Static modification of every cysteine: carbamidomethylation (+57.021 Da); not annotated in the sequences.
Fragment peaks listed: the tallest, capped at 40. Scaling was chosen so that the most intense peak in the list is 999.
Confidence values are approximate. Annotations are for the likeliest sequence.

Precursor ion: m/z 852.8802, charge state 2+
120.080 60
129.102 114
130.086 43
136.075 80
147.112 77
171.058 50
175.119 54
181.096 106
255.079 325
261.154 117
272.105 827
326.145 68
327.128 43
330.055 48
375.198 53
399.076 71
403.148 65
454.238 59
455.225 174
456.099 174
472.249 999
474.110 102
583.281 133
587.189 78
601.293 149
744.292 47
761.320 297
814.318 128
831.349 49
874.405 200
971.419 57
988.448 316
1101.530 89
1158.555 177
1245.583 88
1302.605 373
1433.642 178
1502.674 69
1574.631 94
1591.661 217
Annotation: no assignments
Proposed peptides: none found
Neutral mass: 1703.746 Da

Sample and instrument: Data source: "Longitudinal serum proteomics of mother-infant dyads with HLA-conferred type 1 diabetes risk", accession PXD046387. Species sampled: Homo sapiens. Peptides were generated by digestion with trypsin. The instrument in this experiment was Q Exactive HF; ions were fragmented by HCD.